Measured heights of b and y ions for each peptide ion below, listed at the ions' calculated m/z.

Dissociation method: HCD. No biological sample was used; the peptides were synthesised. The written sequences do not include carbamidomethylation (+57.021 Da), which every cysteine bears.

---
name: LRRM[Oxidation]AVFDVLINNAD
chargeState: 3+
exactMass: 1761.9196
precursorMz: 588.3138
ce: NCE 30
peaks:
  134.045: 6  # y(1)+
  205.082: 9  # y(2)+
  319.125: 1  # y(3)+
  433.168: 1  # y(4)+
  503.269: 32  # b(8)++
  552.803: 32  # b(9)++
  609.345: 100  # b(10)++
  644.366: 1  # b(5)+
  665.887: 53  # b(11)++
  722.908: 59  # b(12)++
  779.930: 48  # b(13)++
  815.448: 1  # b(14)++

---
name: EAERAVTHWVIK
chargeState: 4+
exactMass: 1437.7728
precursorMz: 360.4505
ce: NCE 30
peaks:
  147.113: 100  # y(1)+
  228.139: 7  # y(5)+++
  260.197: 57  # y(2)+
  341.705: 29  # y(5)++
  359.265: 22  # y(3)+
  370.557: 20  # y(9)+++
  392.229: 34  # y(6)++
  413.572: 14  # y(10)+++
  437.251: 10  # y(11)+++
  477.282: 3  # y(8)++
  545.345: 55  # y(4)+
  682.404: 17  # y(5)+
  783.451: 10  # y(6)+

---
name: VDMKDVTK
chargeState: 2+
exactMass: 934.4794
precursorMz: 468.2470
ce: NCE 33
peaks:
  147.113: 52  # y(1)+
  215.103: 58  # b(2)+
  248.160: 31  # y(2)+
  295.679: 4  # y(5)++
  346.143: 2  # b(3)+
  347.229: 30  # y(3)+
  361.199: 95  # y(6)++
  418.713: 84  # y(7)++
  462.256: 59  # y(4)+
  474.238: 15  # b(4)+
  589.265: 40  # b(5)+
  590.351: 64  # y(5)+
  688.333: 11  # b(6)+
  721.391: 81  # y(6)+
  789.381: 5  # b(7)+
  836.418: 100  # y(7)+

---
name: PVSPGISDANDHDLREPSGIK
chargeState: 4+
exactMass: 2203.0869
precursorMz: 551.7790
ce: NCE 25
peaks:
  147.113: 6  # y(1)+
  159.113: 1  # y(3)++
  197.128: 56  # b(2)+
  284.160: 32  # b(3)+
  381.213: 1  # b(4)+
  384.544: 4  # y(10)+++
  422.886: 1  # y(11)+++
  438.235: 24  # b(5)+
  450.269: 64  # y(8)++
  460.900: 2  # y(12)+++
  484.579: 16  # y(13)+++
  501.303: 3  # y(5)+
  507.783: 1  # y(9)++
  522.922: 5  # y(14)+++
  525.590: 1  # b(15)+++
  551.319: 18  # b(6)+
  551.932: 38  # y(15)+++
  568.604: 1  # b(16)+++
  576.312: 10  # y(10)++
  589.627: 2  # y(16)+++
  608.634: 4  # y(17)+++
  633.826: 5  # y(11)++
  638.351: 1  # b(7)+
  640.985: 80  # y(18)+++
  653.289: 22  # b(13)++
  669.996: 100  # y(19)+++
  686.668: 4  # b(20)+++
  690.847: 15  # y(12)++
  703.019: 1  # y(20)+++
  726.365: 12  # y(13)++
  753.378: 6  # b(8)+
  783.879: 14  # y(14)++
  824.415: 1  # b(9)+
  827.395: 34  # y(15)++
  883.937: 2  # y(16)++
  912.448: 9  # y(17)++
  960.974: 2  # y(18)++

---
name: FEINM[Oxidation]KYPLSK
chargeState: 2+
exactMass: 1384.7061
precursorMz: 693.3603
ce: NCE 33
peaks:
  147.113: 59  # y(1)+
  234.145: 56  # y(2)+
  277.118: 100  # b(2)+
  347.229: 9  # y(3)+
  390.191: 9  # b(6)++
  390.202: 9  # b(3)+
  441.741: 4  # y(7)++
  444.282: 83  # y(4)+
  498.763: 16  # y(8)++
  504.245: 7  # b(4)+
  555.305: 29  # y(9)++
  607.345: 31  # y(5)+
  619.826: 9  # y(10)++
  651.281: 4  # b(5)+
  735.440: 17  # y(6)+
  779.376: 6  # b(6)+
  882.475: 9  # y(7)+
  942.439: 16  # b(7)+
  996.518: 24  # y(8)+
  1109.602: 12  # y(9)+
  1152.576: 4  # b(9)+
  1238.645: 4  # y(10)+
  1239.608: 6  # b(10)+

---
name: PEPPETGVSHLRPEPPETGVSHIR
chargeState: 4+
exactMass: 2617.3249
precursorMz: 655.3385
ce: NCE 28
peaks:
  175.119: 2  # y(1)+
  227.103: 38  # b(2)+
  256.651: 2  # y(4)++
  324.155: 4  # b(3)+
  334.696: 2  # y(6)++
  385.219: 7  # y(7)++
  425.262: 3  # y(3)+
  466.577: 4  # b(13)+++
  512.294: 11  # y(4)+
  516.243: 2  # b(10)++
  541.942: 7  # b(15)+++
  546.793: 4  # y(10)++
  604.655: 2  # y(16)+++
  611.362: 3  # y(5)+
  617.307: 5  # b(17)+++
  650.836: 17  # b(12)++
  656.685: 10  # y(18)+++
  668.384: 7  # y(6)+
  699.362: 4  # b(13)++
  708.320: 2  # b(7)+
  733.382: 2  # y(20)+++
  737.892: 2  # y(13)++
  763.884: 4  # b(14)++
  765.733: 16  # y(21)+++
  769.432: 7  # y(7)+
  798.084: 100  # y(22)+++
  807.388: 2  # b(8)+
  812.410: 11  # b(15)++
  841.098: 3  # y(23)+++
  862.963: 3  # y(15)++
  906.479: 3  # y(16)++
  1004.492: 3  # b(19)++